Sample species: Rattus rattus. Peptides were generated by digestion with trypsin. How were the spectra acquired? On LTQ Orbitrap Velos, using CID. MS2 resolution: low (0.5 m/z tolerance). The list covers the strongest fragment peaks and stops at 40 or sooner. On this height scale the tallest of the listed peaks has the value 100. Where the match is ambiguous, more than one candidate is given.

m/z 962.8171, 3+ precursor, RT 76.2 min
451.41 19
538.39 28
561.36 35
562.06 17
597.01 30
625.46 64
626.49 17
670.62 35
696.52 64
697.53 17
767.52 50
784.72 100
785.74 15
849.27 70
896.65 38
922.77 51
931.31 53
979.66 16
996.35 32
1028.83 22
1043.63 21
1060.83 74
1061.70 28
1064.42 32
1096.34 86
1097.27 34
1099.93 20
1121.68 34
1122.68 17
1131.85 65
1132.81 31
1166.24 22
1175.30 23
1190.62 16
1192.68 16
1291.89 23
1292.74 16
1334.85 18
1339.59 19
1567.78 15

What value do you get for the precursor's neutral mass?
In daltons, 2885.429, from (m/z − 1.00728) × 3.

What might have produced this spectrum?
[iTRAQ8plex]-VRGPEYDAFLDEFM[Oxidation]EAASSK[iTRAQ8plex] (99%)

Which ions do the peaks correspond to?
451.41 y_1, 538.39 y_2, 561.36 b_7^2, 597.01 b_8^2, 625.46 y_3, 626.49 y_3 13C, 670.62 b_9^2, 696.52 y_4, 767.52 y_5, 784.72 b_11^2, 849.27 b_12^2, 896.65 y_6, 922.77 b_13^2, 996.35 b_14^2, 1043.63 y_7, 1060.83 b_15^2, 1096.34 b_16^2, 1121.68 b_7, 1122.68 b_7 13C, 1131.85 b_17^2, 1166.24 b_18-H2O^2, 1175.30 b_18^2, 1190.62 y_8, 1192.68 b_8, 1567.78 b_11